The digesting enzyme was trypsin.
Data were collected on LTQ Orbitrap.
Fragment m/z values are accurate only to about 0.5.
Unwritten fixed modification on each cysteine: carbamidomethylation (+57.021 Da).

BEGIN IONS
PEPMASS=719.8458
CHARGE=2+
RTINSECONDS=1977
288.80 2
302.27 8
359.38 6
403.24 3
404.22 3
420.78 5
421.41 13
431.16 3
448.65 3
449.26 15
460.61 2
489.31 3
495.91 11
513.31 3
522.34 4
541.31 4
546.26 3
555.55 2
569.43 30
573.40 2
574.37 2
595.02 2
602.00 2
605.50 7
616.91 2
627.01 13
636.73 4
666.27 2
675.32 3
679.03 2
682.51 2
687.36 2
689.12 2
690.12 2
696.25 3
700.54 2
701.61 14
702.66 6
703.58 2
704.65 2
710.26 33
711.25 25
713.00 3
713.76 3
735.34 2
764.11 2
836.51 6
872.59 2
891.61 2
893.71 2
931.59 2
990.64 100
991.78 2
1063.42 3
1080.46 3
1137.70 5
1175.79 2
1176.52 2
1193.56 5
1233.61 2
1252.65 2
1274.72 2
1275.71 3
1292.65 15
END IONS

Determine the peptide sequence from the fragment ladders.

Precursor (2+) at m/z 719.8458: neutral mass 1437.677 Da.

y ions in order from the C-terminus, measured from water plus a proton (19.018):
y(n) 359.38: +340.36 = an unresolved gap
y(n) 522.34: +162.96 = Y
y(n) 990.64: +468.30 = an unresolved gap
y(n) 1137.70: +147.06 = F
y(n) 1252.65: +114.95 = D
MH+ minus the last y ion: 186.03 = a mass that would fit W, or A + D, or E + G, or S + V

b fragments, read from the N-terminus, starting with one proton (1.007):
b(n) 302.27: +301.26 = a mass that would fit D + W
b(n) 449.26: +146.99 = F
b(n) 546.26: +97.00 = P
b(n) 675.32: +129.06 = E
b(n) 1080.46: +405.14 = an unresolved gap
b(n) 1193.56: +113.10 = L/I
b(n) 1292.65: +99.09 = V
How far from the last b ion to MH+ minus water? 128.02 = K/Q

b 675.32 plus y 522.34 differs from the neutral mass plus two protons by 242.03 = a mass that would fit E + L/I, or K/Q + N

Result: <186.03>DFPE<242.03>YLV(K/Q), incomplete where a mass is shown. Each L may be isoleucine.

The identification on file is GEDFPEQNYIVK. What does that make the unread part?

- GE: calculated 186.064, observed 186.03
- QN: calculated 242.102, observed 242.03
Its calculated mass is 1437.678 Da, and the precursor gives 1437.677.

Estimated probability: 0.99
Assignments: 359.38 (y3), 522.34 (y4), 990.64 (y8), 495.91 (y8++), 1137.70 (y9), 569.43 (y9++), 1252.65 (y10), 627.01 (y10++), 302.27 (b3), 449.26 (b4), 546.26 (b5), 675.32 (b6), 1080.46 (b9), 1193.56 (b10), 1292.65 (b11), 431.16 (b4-H2O), 1063.42 (b9-NH3), 1275.71 (b11-NH3), 991.78 (y8 isotope)